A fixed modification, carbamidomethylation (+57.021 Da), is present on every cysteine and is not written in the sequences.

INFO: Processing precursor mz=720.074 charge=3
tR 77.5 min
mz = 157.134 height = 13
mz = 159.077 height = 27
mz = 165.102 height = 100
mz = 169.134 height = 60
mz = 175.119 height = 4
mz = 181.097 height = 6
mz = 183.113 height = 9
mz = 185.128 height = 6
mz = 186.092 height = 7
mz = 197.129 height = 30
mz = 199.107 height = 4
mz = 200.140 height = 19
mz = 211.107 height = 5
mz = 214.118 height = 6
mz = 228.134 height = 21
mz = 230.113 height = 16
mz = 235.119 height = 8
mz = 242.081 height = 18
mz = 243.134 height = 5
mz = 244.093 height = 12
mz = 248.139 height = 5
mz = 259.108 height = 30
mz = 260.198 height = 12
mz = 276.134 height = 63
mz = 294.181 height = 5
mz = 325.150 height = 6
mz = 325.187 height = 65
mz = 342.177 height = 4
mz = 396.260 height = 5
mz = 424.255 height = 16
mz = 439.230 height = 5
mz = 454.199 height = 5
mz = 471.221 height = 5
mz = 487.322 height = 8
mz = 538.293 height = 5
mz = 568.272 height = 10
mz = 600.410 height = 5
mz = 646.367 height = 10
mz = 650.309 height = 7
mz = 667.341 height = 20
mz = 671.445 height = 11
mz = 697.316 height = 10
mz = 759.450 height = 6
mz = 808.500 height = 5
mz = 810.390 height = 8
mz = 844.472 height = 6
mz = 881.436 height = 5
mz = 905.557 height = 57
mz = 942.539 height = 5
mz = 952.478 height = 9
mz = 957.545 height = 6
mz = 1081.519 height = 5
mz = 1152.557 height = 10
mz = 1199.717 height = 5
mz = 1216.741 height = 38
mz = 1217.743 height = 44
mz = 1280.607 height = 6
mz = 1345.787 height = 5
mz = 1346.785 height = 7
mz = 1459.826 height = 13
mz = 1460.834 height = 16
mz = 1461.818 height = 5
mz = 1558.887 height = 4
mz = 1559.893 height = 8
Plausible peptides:
* FQPVQVNEPTLPHAINILK [99%]
Mods: none | Intensity explained: 47% | Backbone bonds with an ion: 11 of 18 | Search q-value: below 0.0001 | Precursor neutral mass: 2157.200 Da | Order not shown by the fragments: F1-Q2, P3-Q5, P9-L11, N16-I17, L18-K19
Annotated peaks:
mz = 157.134 height = 13 annotation = none
mz = 159.077 height = 27 annotation = none
mz = 165.102 height = 100 annotation = none
mz = 169.134 height = 60 annotation = none
mz = 175.119 height = 4 annotation = none
mz = 181.097 height = 6 annotation = none
mz = 183.113 height = 9 annotation = none
mz = 185.128 height = 6 annotation = none
mz = 186.092 height = 7 annotation = none
mz = 197.129 height = 30 annotation = none
mz = 199.107 height = 4 annotation = none
mz = 200.140 height = 19 annotation = none
mz = 211.107 height = 5 annotation = none
mz = 214.118 height = 6 annotation = none
mz = 228.134 height = 21 annotation = none
mz = 230.113 height = 16 annotation = none
mz = 235.119 height = 8 annotation = none
mz = 242.081 height = 18 annotation = none
mz = 243.134 height = 5 annotation = none
mz = 244.093 height = 12 annotation = none
mz = 248.139 height = 5 annotation = a2
mz = 259.108 height = 30 annotation = b2-NH3
mz = 260.198 height = 12 annotation = y2
mz = 276.134 height = 63 annotation = b2
mz = 294.181 height = 5 annotation = none
mz = 325.150 height = 6 annotation = none
mz = 325.187 height = 65 annotation = internal-QPV
mz = 342.177 height = 4 annotation = internal-QVN
mz = 396.260 height = 5 annotation = none
mz = 424.255 height = 16 annotation = internal-PVQV
mz = 439.230 height = 5 annotation = none
mz = 454.199 height = 5 annotation = none
mz = 471.221 height = 5 annotation = internal-QVNE
mz = 487.322 height = 8 annotation = y4
mz = 538.293 height = 5 annotation = none
mz = 568.272 height = 10 annotation = none
mz = 600.410 height = 5 annotation = y5
mz = 646.367 height = 10 annotation = internal-PHAINI
mz = 650.309 height = 7 annotation = none
mz = 667.341 height = 20 annotation = internal-PVQVNE
mz = 671.445 height = 11 annotation = y6
mz = 697.316 height = 10 annotation = none
mz = 759.450 height = 6 annotation = none
mz = 808.500 height = 5 annotation = y7
mz = 810.390 height = 8 annotation = none
mz = 844.472 height = 6 annotation = none
mz = 881.436 height = 5 annotation = none
mz = 905.557 height = 57 annotation = y8
mz = 942.539 height = 5 annotation = none
mz = 952.478 height = 9 annotation = none
mz = 957.545 height = 6 annotation = none
mz = 1081.519 height = 5 annotation = none
mz = 1152.557 height = 10 annotation = none
mz = 1199.717 height = 5 annotation = y11-NH3
mz = 1216.741 height = 38 annotation = y11
mz = 1217.743 height = 44 annotation = y11+i
mz = 1280.607 height = 6 annotation = none
mz = 1345.787 height = 5 annotation = y12
mz = 1346.785 height = 7 annotation = y12+i
mz = 1459.826 height = 13 annotation = y13
mz = 1460.834 height = 16 annotation = y13+i
mz = 1461.818 height = 5 annotation = none
mz = 1558.887 height = 4 annotation = y14
mz = 1559.893 height = 8 annotation = none

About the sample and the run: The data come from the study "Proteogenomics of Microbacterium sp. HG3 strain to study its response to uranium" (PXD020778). The analysed material came from Microbacterium sp. Sample details: strain: HG3. The peptides result from digestion with trypsin. Spectra from Q Exactive HF.